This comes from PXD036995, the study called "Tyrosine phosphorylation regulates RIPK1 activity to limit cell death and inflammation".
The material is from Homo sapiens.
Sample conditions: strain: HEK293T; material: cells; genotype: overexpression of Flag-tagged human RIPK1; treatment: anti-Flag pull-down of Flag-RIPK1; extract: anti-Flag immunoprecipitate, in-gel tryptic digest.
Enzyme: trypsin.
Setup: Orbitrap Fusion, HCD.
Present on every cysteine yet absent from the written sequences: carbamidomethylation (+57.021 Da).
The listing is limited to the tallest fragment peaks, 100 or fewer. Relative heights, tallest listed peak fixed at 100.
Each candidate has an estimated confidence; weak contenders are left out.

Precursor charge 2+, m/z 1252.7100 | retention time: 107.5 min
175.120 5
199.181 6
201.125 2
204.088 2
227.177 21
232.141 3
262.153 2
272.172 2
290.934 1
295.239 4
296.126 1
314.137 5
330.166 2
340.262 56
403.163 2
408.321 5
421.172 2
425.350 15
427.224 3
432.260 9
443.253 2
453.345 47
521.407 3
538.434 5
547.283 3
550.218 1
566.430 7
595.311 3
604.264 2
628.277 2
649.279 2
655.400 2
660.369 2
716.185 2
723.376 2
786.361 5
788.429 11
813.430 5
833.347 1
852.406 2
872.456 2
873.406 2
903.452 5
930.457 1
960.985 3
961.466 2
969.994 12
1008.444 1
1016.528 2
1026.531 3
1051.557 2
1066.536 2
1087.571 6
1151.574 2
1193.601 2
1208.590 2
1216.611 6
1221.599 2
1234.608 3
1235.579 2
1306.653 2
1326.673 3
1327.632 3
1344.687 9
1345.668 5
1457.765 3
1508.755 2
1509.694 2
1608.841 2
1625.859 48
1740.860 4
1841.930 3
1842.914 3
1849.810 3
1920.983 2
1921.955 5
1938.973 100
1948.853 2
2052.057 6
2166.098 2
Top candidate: LLLLIPTDPAIQEALDQLDSLGR
Probability: 0.99
PTMs: none
Formula: C112H190N28O36
Explained intensity: 82%
Cleavages seen: 19 of 22
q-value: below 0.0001
Protein match: Ubiquitin carboxyl-terminal hydrolase 24 (USP24, Q9UPU5)
Location: 1104-1126
Taxon: Homo sapiens
Residues the ladder does not order: P9-A10, S20-L21
Peaks accounted for:
| m/z | ion |
|---|---|
| 175.12 | y1 |
| 232.14 | y2 |
| 432.26 | y4 |
| 547.28 | y5 |
| 660.37 | y6 |
| 788.43 | y7 |
| 903.45 | y8 |
| 1016.53 | y9 |
| 1087.57 | y10 |
| 1216.61 | y11 |
| 1344.69 | y12 |
| 1457.77 | y13 |
| 1625.86 | y15 |
| 813.43 | y15++ |
| 1740.86 | y16 |
| 1841.93 | y17 |
| 1938.97 | y18 |
| 969.99 | y18++ |
| 2052.06 | y19 |
| 1026.53 | y19++ |
| 227.18 | b2 |
| 340.26 | b3 |
| 453.35 | b4 |
| 566.43 | b5 |
| 1326.67 | y12-H2O |
| 1327.63 | y12-NH3 |
| 1608.84 | y15-NH3 |
| 1920.98 | y18-H2O |
| 1921.96 | y18-NH3 |
| 960.99 | y18-H2O++ |
| 961.47 | y18-NH3++ |
| 199.18 | a2 |
| 425.35 | a4 |
| 538.43 | a5 |
| 201.13 | int SL |
| 296.13 | int PTD-H2O |
| 314.14 | int PTD |
| 595.31 | int PTDPAI |
Likely co-fragmented peptide: TDLLIVLSDVEGLFDSPPGSDDAK, 2+, precursor 1252.13. Ions: b3 330.17, b4 443.25, b6 655.40, y8 786.36